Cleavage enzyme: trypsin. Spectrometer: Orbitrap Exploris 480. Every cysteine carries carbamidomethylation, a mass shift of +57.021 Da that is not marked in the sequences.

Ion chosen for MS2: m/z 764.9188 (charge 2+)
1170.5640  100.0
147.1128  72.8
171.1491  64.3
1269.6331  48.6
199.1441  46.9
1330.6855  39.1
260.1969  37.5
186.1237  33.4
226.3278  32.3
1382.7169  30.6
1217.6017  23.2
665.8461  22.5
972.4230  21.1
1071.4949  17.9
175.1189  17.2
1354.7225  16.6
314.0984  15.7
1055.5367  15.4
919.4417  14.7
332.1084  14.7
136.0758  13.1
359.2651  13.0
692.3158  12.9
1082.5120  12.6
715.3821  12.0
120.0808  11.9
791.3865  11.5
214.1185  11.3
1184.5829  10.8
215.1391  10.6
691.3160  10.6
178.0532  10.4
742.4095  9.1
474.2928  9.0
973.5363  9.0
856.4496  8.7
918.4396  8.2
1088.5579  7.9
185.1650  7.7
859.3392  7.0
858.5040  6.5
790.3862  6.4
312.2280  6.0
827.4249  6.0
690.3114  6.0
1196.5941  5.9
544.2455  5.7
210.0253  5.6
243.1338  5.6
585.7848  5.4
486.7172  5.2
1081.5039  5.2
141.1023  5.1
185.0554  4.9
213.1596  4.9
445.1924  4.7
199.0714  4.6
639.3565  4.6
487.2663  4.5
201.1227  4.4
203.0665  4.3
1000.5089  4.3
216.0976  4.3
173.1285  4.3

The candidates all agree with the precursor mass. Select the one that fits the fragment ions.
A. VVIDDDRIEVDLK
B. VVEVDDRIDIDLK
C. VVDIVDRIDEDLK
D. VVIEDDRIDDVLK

D
Matched b and y ion counts: 12 for A, 8 for B, 8 for C and 20 for D.

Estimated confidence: 90%
Fragment annotation:
* 1170.56 = b10
* 147.11 = y1
* 171.15 = a2
* 1269.63 = b11
* 199.14 = b2
* 1330.69 = y11
* 260.20 = y2
* 1382.72 = b12
* 1217.60 = y10
* 665.85 = y11²⁺
* 1354.72 = a12
* 1055.54 = b9
* 359.27 = y3
* 715.38 = y12²⁺
* 215.14 = internal IE-CO
* 474.29 = y4
* 973.54 = y8
* 1088.56 = y9
* 185.17 = internal VI-CO
* 858.50 = y7
* 312.23 = b3
* 827.42 = b7
* 243.13 = internal IE
* 585.78 = b10²⁺
* 213.16 = internal VI
* 487.27 = y8²⁺